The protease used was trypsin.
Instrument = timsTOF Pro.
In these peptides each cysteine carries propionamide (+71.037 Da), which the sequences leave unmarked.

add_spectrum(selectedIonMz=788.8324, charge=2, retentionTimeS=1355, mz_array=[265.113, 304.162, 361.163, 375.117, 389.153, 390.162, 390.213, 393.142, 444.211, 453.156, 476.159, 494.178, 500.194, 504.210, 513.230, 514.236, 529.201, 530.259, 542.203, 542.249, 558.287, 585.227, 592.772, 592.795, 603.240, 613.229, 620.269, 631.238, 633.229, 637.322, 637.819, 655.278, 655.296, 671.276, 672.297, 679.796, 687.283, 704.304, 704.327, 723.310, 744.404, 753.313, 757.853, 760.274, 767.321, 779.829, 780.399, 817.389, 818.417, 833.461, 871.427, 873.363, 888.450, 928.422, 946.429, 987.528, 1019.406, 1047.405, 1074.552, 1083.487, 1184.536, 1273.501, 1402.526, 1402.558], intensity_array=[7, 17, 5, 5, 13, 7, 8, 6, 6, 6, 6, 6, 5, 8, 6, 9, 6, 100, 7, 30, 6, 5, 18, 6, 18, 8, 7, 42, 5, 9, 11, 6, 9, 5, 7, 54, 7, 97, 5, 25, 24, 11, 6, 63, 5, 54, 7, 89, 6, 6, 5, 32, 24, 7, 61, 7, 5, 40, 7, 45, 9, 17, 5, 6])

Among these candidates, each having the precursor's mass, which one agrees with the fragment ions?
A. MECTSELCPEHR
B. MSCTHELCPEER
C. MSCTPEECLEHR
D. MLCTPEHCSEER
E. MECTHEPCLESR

Candidate B. b and y ions matched to peaks: 2 for A, 18 for B, 8 for C, 4 for D and 2 for E.

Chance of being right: 99%
Peak assignments: y(2)+ = 304.162; b(3)-H2O+ = 375.117; b(4)-H2O+ = 476.159; b(4)+ = 494.178; int SCTH = 500.194; y(4)-NH3+ = 513.230; int ELCP = 514.236; y(4)+ = 530.259; int CTHE = 542.203; y(8)++ = 542.249; y(9)++ = 592.772; a(5)+ = 603.240; b(5)-H2O+ = 613.229; b(5)+ = 631.238; y(10)-NH3++ = 671.276; y(10)++ = 679.796; y(5)-NH3+ = 687.283; y(5)+ = 704.304; y(11)++ = 723.310; b(6)+ = 760.274; p-H2O++ = 779.829; y(6)+ = 817.389; b(7)+ = 873.363; y(7)-H2O+ = 928.422; y(7)+ = 946.429; a(8)+ = 1019.406; b(8)+ = 1047.405; y(8)+ = 1083.487; y(9)+ = 1184.536; b(10)+ = 1273.501; b(11)+ = 1402.558